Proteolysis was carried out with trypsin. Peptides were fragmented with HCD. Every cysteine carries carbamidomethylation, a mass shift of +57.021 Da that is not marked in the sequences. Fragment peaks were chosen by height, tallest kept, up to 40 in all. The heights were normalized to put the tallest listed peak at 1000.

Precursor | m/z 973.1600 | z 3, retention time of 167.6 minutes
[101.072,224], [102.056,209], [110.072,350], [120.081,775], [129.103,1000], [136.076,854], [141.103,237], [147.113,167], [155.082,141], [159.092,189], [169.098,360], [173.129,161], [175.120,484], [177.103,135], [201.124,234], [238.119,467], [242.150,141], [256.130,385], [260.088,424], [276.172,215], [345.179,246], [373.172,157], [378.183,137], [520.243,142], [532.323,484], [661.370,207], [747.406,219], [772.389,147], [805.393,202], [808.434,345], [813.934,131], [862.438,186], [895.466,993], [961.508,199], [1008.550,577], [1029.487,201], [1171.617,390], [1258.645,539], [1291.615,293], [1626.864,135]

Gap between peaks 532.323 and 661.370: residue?
The difference is 129.047, which corresponds to glutamate (E), residue mass 129.043.

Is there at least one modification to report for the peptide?
No.

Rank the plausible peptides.
- SGDIFKVDVGGSEPASLSYLSFEGATKR, probability 0.99

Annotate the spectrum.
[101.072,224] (none), [102.056,209] (imm. E), [110.072,350] (none), [120.081,775] (imm. F), [129.103,1000] (none), [136.076,854] (imm. Y), [141.103,237] (internal-PA-CO), [147.113,167] (none), [155.082,141] (none), [159.092,189] (none), [169.098,360] (internal-PA), [173.129,161] (internal-SL-CO), [175.120,484] (y1), [177.103,135] (none), [201.124,234] (internal-SL), [238.119,467] (internal-PAS-H2O), [242.150,141] (none), [256.130,385] (internal-PAS), [260.088,424] (b3), [276.172,215] (internal-FK), [345.179,246] (a4), [373.172,157] (b4), [378.183,137] (none), [520.243,142] (b5), [532.323,484] (y5), [661.370,207] (y6), [747.406,219] (b7), [772.389,147] (none), [805.393,202] (none), [808.434,345] (y7), [813.934,131] (y15^2+), [862.438,186] (b8), [895.466,993] (y8), [961.508,199] (b9), [1008.550,577] (y9), [1029.487,201] (none), [1171.617,390] (y10), [1258.645,539] (y11), [1291.615,293] (b13), [1626.864,135] (y15)

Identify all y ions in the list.
y1, y5, y6, y7, y8, y9, y10, y11 and y15.

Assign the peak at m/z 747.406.
The signal at m/z 747.406 corresponds to b7, namely the first 7 residues (SGDIFKV), charge 1+.